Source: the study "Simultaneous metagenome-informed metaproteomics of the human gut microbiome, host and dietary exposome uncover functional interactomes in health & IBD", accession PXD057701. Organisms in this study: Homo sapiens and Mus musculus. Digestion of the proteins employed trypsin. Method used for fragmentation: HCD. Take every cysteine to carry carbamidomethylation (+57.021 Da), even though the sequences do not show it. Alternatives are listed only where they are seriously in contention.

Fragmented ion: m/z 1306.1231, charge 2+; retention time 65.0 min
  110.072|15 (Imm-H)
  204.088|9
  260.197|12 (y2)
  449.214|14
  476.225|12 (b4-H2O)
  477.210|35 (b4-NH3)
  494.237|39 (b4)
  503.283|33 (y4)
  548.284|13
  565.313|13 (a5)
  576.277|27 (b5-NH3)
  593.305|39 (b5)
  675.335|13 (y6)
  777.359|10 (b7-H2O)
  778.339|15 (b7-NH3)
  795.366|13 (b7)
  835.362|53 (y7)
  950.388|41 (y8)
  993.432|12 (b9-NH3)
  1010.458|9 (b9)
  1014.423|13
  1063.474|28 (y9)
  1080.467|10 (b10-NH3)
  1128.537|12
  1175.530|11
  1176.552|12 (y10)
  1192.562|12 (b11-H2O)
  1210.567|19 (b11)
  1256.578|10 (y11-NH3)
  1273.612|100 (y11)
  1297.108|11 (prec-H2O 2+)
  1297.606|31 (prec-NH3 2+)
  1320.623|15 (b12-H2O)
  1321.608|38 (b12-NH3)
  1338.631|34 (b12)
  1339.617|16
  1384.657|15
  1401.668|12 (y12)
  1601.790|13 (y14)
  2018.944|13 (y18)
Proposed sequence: QDLHVSDSQSLQPLLDCGDNEIK
P(correct): 99%
Formula: C108H175N31O42S
Theoretical neutral mass: 2610.2232 Da
Error: +3.2 ppm
Matched intensity: 88%
Backbone bonds with an ion: 13 of 22
Source protein: Pancreatic secretory granule membrane major glycoprotein GP2 (Gp2, Q9D733)
Position in protein: 207-229